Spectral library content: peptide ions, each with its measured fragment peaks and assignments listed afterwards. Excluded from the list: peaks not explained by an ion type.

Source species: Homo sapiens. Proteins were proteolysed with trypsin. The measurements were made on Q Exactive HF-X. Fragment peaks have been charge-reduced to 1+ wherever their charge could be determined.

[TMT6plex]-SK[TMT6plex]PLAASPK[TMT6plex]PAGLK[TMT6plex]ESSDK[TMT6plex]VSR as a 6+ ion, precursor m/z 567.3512
• pk 175.12 253 <y1>
• pk 230.17 824 <intact tag>
• pk 317.20 68 <b1>
• pk 646.47 295 <a2>
• pk 674.46 320 <b2>
• pk 718.48 359 <y4>
• pk 771.52 92 <b3>
• pk 856.60 102 <a4>
• pk 884.60 180 <b4>
• pk 955.64 266 <b5>
• pk 1007.57 132 <y7>
• pk 1026.67 408 <b6>
• pk 1085.71 102 <a7>
• pk 1113.71 351 <b7>
• pk 1568.02 414 <b9>
• pk 1663.98 81 <y11>
• pk 1815.05 81 <y13-17>
• pk 1832.07 1000 <y13>
• pk 2286.38 391 <y15>
• pk 2373.41 142 <y16>
• pk 2628.58 75 <y19>
• pk 2681.60 202 <b18>
Certainty: 0.99

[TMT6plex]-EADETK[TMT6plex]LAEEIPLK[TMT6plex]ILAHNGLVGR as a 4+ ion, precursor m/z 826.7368
• pk 102.06 26 <imm. E>
• pk 110.07 134 <imm. H>
• pk 175.12 103 <y1>
• pk 230.17 454 <intact tag>
• pk 232.14 27 <y2>
• pk 359.21 52 <b1>
• pk 545.28 100 <b3>
• pk 752.42 51 <y7>
• pk 823.46 76 <y8>
• pk 936.54 82 <y9>
• pk 1132.63 82 <b6>
• pk 1217.72 31 <a7>
• pk 1245.71 64 <b7>
• pk 1316.75 55 <b8>
• pk 1406.88 33 <y11>
• pk 1445.79 89 <b9>
• pk 1546.84 52 <a10>
• pk 1574.83 250 <b10>
• pk 1617.02 215 <y13>
• pk 1687.92 122 <b11>
• pk 1730.11 26 <y14>
• pk 2059.24 37 <y17>
• pk 2255.32 80 <b14>
• pk 2368.41 79 <b15>
• pk 2481.49 73 <b16>
• pk 2552.53 67 <b17>
• pk 2759.67 62 <y21>
• pk 2860.65 71 <b20>
• pk 2945.73 61 <y23>
• pk 3303.93 1000 <precursor>
Certainty: 0.99

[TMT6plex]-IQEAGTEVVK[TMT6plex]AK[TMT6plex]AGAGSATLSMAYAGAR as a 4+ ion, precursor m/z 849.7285
• pk 136.08 64 <imm. Y>
• pk 158.09 26 <y1-17>
• pk 175.12 82 <y1>
• pk 230.17 291 <intact tag>
• pk 286.15 21 <y3-17>
• pk 315.26 57 <a1>
• pk 343.26 84 <b1>
• pk 374.22 21 <y4>
• pk 471.31 33 <b2>
• pk 537.28 25 <y5>
• pk 600.36 45 <b3>
• pk 608.32 36 <y6>
• pk 739.36 29 <y7>
• pk 826.39 69 <y8>
• pk 939.48 35 <y9>
• pk 958.51 41 <b7>
• pk 1040.52 27 <y10>
• pk 1255.61 31 <y13>
• pk 1383.67 36 <y15>
• pk 1454.71 33 <y16>
• pk 1513.90 39 <b10>
• pk 1584.94 19 <b11>
• pk 1811.97 19 <y17>
• pk 1883.01 38 <y18>
• pk 1942.20 50 <b12>
• pk 2013.24 21 <b13>
• pk 2070.26 36 <b14>
• pk 2113.30 20 <a15>
• pk 2141.29 34 <b15>
• pk 2198.32 23 <b16>
• pk 2240.26 44 <y19>
• pk 2257.36 22 <a17>
• pk 2285.35 52 <b17>
• pk 2328.39 35 <a18>
• pk 2339.33 46 <y20>
• pk 2356.39 55 <b18>
• pk 2429.44 22 <a19>
• pk 2438.41 79 <y21>
• pk 2457.43 90 <b19>
• pk 2570.52 48 <b20>
• pk 2639.54 55 <b21-18>
• pk 2657.55 87 <b21>
• pk 2725.51 29 <y24>
• pk 2770.59 22 <b22-18>
• pk 2788.60 19 <b22>
• pk 2796.55 40 <y25>
• pk 2859.63 43 <b23>
• pk 2925.60 28 <y26>
• pk 3036.63 32 <y27-17>
• pk 3053.65 62 <y27>
• pk 3395.90 1000 <precursor>
Certainty: 0.99

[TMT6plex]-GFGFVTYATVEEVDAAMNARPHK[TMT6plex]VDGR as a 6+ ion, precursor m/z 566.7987
• pk 102.06 185 <imm. E>
• pk 120.08 464 <imm. F>
• pk 136.08 756 <imm. Y>
• pk 159.08 97 <internal DA-28>
• pk 173.09 99 <internal AT>
• pk 173.13 346 <internal VT-28>
• pk 175.12 96 <y1>
• pk 183.11 154 <internal VT-18>
• pk 187.07 115 <internal DA>
• pk 201.12 292 <internal VT>
• pk 207.11 91 <internal YA-28>
• pk 215.10 63 <internal VD>
• pk 229.12 113 <internal VE>
• pk 230.17 226 <intact tag>
• pk 231.10 92 <internal EE-28>
• pk 232.14 938 <y2>
• pk 235.11 82 <internal YA>
• pk 237.12 449 <internal TY-28>
• pk 241.08 78 <internal EE-18>
• pk 259.09 145 <internal EE>
• pk 265.12 184 <internal TY>
• pk 287.19 88 <b1>
• pk 318.15 121 <internal TYA-18>
• pk 336.16 88 <internal TYA>
• pk 406.27 90 <a2>
• pk 434.26 138 <b2>
• pk 463.29 58 <a3>
• pk 491.28 663 <b3>
• pk 610.36 522 <a4>
• pk 638.35 1000 <b4>
• pk 709.43 81 <a5>
• pk 737.42 303 <b5>
• pk 820.46 315 <b6-18>
• pk 838.47 322 <b6>
• pk 983.52 72 <b7-18>
• pk 1037.61 243 <y7>
• pk 1247.73 63 <y9-17>
• pk 1361.76 95 <y10-17>
• pk 1378.79 93 <y10>
• pk 1492.80 106 <y11-17>
• pk 1509.83 222 <y11>
• pk 1563.84 78 <y12-17>
• pk 1580.87 394 <y12>
• pk 1634.88 144 <y13-17>
• pk 1651.90 762 <y13>
• pk 1749.91 184 <y14-17>
• pk 1766.93 905 <y14>
• pk 1866.00 349 <y15>
• pk 1977.03 68 <y16-18>
• pk 1995.04 192 <y16>
• pk 2107.08 171 <y17-17>
• pk 2124.09 238 <y17>
Certainty: 0.99